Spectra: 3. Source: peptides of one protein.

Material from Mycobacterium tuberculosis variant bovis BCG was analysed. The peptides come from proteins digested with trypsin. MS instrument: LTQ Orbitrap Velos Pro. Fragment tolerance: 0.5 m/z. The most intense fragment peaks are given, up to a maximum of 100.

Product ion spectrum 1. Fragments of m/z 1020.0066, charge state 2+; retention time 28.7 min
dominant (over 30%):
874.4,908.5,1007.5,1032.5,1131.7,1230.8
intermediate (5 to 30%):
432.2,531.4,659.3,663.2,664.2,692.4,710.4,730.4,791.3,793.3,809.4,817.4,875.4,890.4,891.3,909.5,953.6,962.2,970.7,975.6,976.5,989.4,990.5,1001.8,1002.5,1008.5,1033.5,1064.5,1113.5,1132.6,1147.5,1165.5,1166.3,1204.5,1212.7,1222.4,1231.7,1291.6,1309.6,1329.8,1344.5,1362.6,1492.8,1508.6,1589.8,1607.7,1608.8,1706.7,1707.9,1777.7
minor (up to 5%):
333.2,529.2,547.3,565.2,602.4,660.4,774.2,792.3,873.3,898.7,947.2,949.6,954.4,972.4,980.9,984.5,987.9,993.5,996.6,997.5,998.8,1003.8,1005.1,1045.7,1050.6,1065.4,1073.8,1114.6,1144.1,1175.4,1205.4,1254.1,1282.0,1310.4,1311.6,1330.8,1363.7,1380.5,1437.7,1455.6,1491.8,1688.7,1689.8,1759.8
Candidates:
1. DTQSDYVVVGTGSAGAVVASR 99%
Ions assigned: y3 at 333.2 | y4 or b4 at 432.2 | b5-H2O at 529.2 | y5 at 531.4 | b5 at 547.3 | y6 at 602.4 | y7 at 659.3 | y7 isotope at 660.4 | b6-H2O at 692.4 | y8 at 730.4 | b7-H2O at 791.3 | b7 at 809.4 | y9 at 817.4 | y10 at 874.4 | y10 isotope at 875.4 | b8-H2O at 890.4 | b8 at 908.5 | b8 isotope at 909.5 | y11 at 975.6 | y11 isotope at 976.5 | b9-H2O at 989.4 | b9 at 1007.5 | b9 isotope at 1008.5 | y12 at 1032.5 | y12 isotope at 1033.5 | b10 at 1064.5 | b10 isotope at 1065.4 | y13-H2O at 1113.5 | y13 at 1131.7 | y13 isotope at 1132.6 | b11-H2O at 1147.5 | b11 at 1165.5 | b11 isotope at 1166.3 | b12-H2O at 1204.5 | y14-H2O at 1212.7 | b12 at 1222.4 | y14 at 1230.8 | y14 isotope at 1231.7 | b13-H2O at 1291.6 | b13 at 1309.6 | y15 at 1329.8 | y15 isotope at 1330.8 | b14-H2O at 1362.6 | b14 at 1380.5 | b15 at 1437.7 | y16 at 1492.8 | b16 at 1508.6 | y17-H2O at 1589.8 | b17 at 1607.7 | b17 isotope at 1608.8 | b18-H2O at 1688.7 | b18 at 1706.7 | b18 isotope at 1707.9 | b19-H2O at 1759.8 | b19 at 1777.7

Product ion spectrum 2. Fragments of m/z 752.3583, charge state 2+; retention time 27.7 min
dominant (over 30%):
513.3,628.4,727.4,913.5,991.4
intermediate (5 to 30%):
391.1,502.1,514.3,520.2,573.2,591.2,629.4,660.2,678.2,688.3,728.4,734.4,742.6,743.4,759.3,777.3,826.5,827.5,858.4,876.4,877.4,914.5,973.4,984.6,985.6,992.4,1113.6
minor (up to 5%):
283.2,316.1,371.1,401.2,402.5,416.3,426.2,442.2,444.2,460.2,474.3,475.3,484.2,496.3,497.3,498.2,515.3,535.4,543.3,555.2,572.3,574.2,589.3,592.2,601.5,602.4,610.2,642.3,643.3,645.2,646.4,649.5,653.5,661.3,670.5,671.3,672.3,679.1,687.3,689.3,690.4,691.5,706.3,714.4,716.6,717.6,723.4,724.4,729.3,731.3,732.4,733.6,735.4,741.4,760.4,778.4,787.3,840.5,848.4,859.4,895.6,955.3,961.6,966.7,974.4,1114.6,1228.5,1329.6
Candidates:
1. MGSDEASVVDPQLR 99%
Ions assigned: b4 at 391.1 | b5-H2O at 502.1 | y4 at 513.3 | y4 isotope at 514.3 | b5 at 520.2 | b6-H2O at 573.2 | b6-H2O isotope at 574.2 | b6 at 591.2 | b6 isotope at 592.2 | y5 at 628.4 | y5 isotope at 629.4 | b7-H2O at 660.2 | b7-H2O isotope at 661.3 | b7 at 678.2 | b7 isotope at 679.1 | y6 at 727.4 | y6 isotope at 728.4 | b8-H2O at 759.3 | b8-H2O isotope at 760.4 | b8 at 777.3 | b8 isotope at 778.4 | y7 at 826.5 | y7 isotope at 827.5 | b9-H2O at 858.4 | b9-H2O isotope at 859.4 | b9 at 876.4 | b9 isotope at 877.4 | y8-H2O at 895.6 | y8 at 913.5 | y8 isotope at 914.5 | b10-H2O at 973.4 | b10-H2O isotope at 974.4 | y9 at 984.6 | y9 isotope at 985.6 | b10 at 991.4 | b10 isotope at 992.4 | y10 at 1113.6 | y10 isotope at 1114.6 | b13 at 1329.6

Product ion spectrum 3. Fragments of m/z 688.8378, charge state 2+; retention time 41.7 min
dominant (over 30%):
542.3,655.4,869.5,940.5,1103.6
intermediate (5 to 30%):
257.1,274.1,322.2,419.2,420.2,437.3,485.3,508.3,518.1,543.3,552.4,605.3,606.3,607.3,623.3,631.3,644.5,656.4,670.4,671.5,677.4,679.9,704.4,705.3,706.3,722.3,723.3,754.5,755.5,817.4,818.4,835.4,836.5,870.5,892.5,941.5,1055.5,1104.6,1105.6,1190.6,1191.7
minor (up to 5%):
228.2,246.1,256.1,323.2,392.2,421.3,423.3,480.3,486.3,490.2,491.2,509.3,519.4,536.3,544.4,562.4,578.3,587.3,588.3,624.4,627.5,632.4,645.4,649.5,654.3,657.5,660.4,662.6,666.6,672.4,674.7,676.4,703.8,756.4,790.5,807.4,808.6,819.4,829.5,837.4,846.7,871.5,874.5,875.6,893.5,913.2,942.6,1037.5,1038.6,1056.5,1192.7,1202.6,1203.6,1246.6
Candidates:
1. WSYADVLGYFR 99%
Ions assigned: a2 at 246.1 | b2-H2O at 256.1 | b2 at 274.1 | y2 at 322.2 | b3-H2O at 419.2 | b3 at 437.3 | a4 at 480.3 | y3 at 485.3 | y3 isotope at 486.3 | b4-H2O at 490.2 | b4 at 508.3 | b4 isotope at 509.3 | y4 at 542.3 | y4 isotope at 543.3 | y9++ at 552.4 | b5-H2O at 605.3 | b5 at 623.3 | b5 isotope at 624.4 | y5 at 655.4 | y5 isotope at 656.4 | prec-H2O++ at 679.9 | b6-H2O at 704.4 | b6 at 722.3 | b6 isotope at 723.3 | y6 at 754.5 | y6 isotope at 755.5 | a7 at 807.4 | b7-H2O at 817.4 | b7 at 835.4 | b7 isotope at 836.5 | y7 at 869.5 | y7 isotope at 870.5 | b8-H2O at 874.5 | b8 at 892.5 | b8 isotope at 893.5 | y8 at 940.5 | y8 isotope at 941.5 | b9-H2O at 1037.5 | b9 at 1055.5 | b9 isotope at 1056.5 | y9 at 1103.6 | y9 isotope at 1104.6 | y10 at 1190.6 | y10 isotope at 1191.7 | b10 at 1202.6 | b10 isotope at 1203.6

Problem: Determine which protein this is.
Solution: Uncharacterized GMC-type oxidoreductase Rv1279 (Rv1279, P9WMV5).

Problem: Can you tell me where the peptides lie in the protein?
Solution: DTQSDYVVVGTGSAGAVVASR (2-22), WSYADVLGYFR (114-124), MGSDEASVVDPQLR (475-488).

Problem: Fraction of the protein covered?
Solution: Together they cover 46 out of 528 residues (9%).